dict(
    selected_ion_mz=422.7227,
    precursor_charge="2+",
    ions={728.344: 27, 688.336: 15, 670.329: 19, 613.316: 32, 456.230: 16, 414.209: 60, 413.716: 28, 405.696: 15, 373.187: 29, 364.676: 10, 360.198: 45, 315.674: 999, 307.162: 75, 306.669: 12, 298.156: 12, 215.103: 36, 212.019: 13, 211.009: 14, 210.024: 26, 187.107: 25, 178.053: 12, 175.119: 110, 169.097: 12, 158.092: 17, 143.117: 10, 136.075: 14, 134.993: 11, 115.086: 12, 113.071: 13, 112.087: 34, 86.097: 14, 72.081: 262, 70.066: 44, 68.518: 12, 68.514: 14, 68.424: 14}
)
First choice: RAQEQGR (prob. 0.65); or VDNRGQR (prob. 0.10)
More than one peptide fits the precursor and some of the fragments.
Observed mass: 843.431 Da
Marked peaks, assuming the first: 175.12 (y1), 307.16 (b5 2+), 414.21 (prec-NH3 2+), 360.20 (y3), 112.09 (imm(R-NH3)), 613.32 (b5), 413.72 (prec-H2O 2+), 670.33 (b6), 158.09 (y1-NH3), 688.34 (y6), 298.16 (b5-H2O 2+)

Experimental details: The sample was taken from Arabidopsis thaliana. The digestion used trypsin.